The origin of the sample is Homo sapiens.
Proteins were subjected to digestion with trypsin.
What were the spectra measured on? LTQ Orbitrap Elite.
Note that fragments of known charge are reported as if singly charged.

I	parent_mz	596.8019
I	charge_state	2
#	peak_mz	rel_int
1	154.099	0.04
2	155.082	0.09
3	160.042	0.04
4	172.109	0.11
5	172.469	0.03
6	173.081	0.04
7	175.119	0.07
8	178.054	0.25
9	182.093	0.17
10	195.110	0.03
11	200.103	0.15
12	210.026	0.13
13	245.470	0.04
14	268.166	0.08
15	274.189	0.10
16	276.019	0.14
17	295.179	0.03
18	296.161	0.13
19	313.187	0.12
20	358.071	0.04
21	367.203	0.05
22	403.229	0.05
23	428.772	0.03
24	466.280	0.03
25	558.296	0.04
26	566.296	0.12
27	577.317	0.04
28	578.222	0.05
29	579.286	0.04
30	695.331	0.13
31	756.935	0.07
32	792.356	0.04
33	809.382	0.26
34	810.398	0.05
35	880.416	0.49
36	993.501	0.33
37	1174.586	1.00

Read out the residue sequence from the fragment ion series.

Precursor m/z 596.8019, charge 2+, neutral mass 1191.589 Da.

Series: y; read from: C-terminus; start: water plus a proton (19.018):
y1 175.119: +156.101 = R
y2 274.189: +99.070 = V
y3 403.229: +129.040 = E
y4 566.296: +163.067 = Y
y5 695.331: +129.035 = E
y6 809.382: +114.051 = N
y7 880.416: +71.034 = A
y8 993.501: +113.085 = L/I
End of the y ladder to MH+: 199.10 = a gap that fits A + Q (order open)

b-ion ladder, read starting at the N-terminus, from a single proton (1.007):
b2 200.103: +199.096 = a gap that fits A + Q (order open)
b3 313.187: +113.084 = L/I

These singly charged ions give only part of the sequence: {199.096}LANEYEVR. L = Leu or Ile.

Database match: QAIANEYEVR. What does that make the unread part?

The gap of 199.096 is QA, calculated 199.096.
Calculated mass 1191.588 Da; observed 1191.589 Da.

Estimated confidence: very strong, 99%
Peaks accounted for:
mz,ion
172.109,a_2
175.119,y_1
182.093,b_2-18
200.103,b_2
274.189,y_2
295.179,b_3-18
296.161,b_3-17
313.187,b_3
367.203,b_4-17
403.229,y_3
566.296,y_4
695.331,y_5
792.356,y_6-17
809.382,y_6
880.416,y_7
993.501,y_8